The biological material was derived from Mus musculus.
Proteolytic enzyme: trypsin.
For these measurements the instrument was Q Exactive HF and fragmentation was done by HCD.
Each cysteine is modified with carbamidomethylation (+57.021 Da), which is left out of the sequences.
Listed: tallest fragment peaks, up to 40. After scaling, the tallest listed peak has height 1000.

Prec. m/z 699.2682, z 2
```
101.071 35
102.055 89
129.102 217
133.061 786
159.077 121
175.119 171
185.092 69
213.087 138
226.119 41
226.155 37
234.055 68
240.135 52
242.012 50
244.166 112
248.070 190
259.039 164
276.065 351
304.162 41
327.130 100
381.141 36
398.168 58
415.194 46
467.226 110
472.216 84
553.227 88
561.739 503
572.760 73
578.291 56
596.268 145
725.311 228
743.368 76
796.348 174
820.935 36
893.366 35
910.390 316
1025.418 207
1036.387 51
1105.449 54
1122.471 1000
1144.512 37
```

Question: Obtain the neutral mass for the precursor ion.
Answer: Evaluating 2 × (m/z − 1.00728) gives 1396.522 Da.

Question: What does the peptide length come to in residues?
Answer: It has 11 residues.

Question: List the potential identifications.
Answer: DCPDNAEEYER
Conf.: near certain
Alternative assignments: none close

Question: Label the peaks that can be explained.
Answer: 1122.471 y9 | 561.739 y9++ | 276.065 b2 | 910.390 y7 | 725.311 y5 | 1025.418 y8 | 248.070 a2 | 796.348 y6 | 175.119 y1 | 596.268 y4 | 213.087 int PD | 467.226 y3 | 327.130 int PDN | 102.055 immonium E | 553.227 y9-NH3++ | 185.092 int PD-CO | 398.168 int PDNA | 1105.449 y9-NH3 | 304.162 y2 | 893.366 y7-NH3

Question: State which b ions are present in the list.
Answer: b2.

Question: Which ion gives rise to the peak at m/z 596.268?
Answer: You are looking at y4 at m/z 596.268, which corresponds to the last 4 residues (EYER), charge 1+.

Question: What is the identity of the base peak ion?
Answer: You are looking at y9 at m/z 1122.471, which corresponds to the last 9 residues (PDNAEEYER), charge 1+.